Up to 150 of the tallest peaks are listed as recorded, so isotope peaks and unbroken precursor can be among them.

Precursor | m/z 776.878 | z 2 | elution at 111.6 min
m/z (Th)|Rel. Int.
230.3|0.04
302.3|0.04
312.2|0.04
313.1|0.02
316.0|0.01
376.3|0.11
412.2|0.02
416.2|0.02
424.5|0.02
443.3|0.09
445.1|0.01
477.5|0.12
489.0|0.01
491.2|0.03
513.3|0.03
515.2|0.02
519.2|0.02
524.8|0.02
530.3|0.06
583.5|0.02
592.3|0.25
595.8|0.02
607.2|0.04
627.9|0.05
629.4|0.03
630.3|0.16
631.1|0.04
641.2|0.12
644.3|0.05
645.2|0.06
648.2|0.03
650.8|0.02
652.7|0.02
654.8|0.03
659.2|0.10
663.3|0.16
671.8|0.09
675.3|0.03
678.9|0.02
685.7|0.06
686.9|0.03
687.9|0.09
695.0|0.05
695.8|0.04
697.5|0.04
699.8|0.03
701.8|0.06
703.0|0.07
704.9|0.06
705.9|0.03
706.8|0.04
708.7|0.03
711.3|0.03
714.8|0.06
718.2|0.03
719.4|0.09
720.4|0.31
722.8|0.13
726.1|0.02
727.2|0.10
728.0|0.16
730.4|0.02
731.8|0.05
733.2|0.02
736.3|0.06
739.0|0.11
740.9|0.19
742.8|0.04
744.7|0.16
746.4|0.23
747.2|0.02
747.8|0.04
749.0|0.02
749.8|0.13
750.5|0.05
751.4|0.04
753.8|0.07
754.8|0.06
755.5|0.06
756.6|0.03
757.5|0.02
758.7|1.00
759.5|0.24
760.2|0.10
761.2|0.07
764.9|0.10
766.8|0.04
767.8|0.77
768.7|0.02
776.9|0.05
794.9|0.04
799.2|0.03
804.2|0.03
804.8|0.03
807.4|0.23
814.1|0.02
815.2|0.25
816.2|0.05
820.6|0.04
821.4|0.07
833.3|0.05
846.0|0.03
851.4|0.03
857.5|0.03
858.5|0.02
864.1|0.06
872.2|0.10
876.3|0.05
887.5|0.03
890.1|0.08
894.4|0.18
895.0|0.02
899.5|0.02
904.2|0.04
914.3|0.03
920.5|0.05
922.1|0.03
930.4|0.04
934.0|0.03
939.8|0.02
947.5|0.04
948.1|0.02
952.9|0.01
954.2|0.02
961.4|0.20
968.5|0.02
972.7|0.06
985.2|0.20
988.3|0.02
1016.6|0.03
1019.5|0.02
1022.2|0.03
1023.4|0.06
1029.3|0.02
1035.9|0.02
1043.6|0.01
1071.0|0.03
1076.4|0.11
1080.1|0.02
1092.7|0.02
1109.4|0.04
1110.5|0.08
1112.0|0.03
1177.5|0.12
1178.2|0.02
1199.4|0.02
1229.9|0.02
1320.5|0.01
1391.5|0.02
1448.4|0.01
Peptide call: [Acetyl]-ATDISESSGADTK[TMT6plex]
Estimated probability: 99%
PTMs: acetylation on the N-terminus and a TMT 6/10/11-plex tag on K13 | Intensity explained: 31% | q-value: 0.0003 | Protein's organism: Rattus norvegicus | Precursor neutral mass: 1551.741 Da | Order not fixed by the main ion series: A1-I4
Explained peaks: 767.8 [prec-H2O++]; 720.4 [y5]; 592.3 [y3]; 746.4 [b7]; 807.4 [y6]; 961.4 [b10]; 894.4 [y7]; 663.3 [y4]; 1177.5 [b12]; 477.5 [y2]; 1076.4 [b11]; 376.3 [y1]; 659.2 [b6]; 443.3 [b4]; 1110.5 [y9]; 530.3 [b5]; 1023.4 [y8]; 833.3 [b8]; 312.2 [b3-H2O]; 747.2 [b7 isotope]

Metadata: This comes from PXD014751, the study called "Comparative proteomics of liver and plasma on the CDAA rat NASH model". organism=Rattus norvegicus. Recorded for this sample: strain: Han Wistar (RjHan:WI); time: 12 weeks on diet; diet: CDAA and CSAA animals mixed in one TMT plex. Digestion: trypsin. Acquired on Orbitrap Fusion Lumos with CID. Fragment tolerance: 0.5 m/z.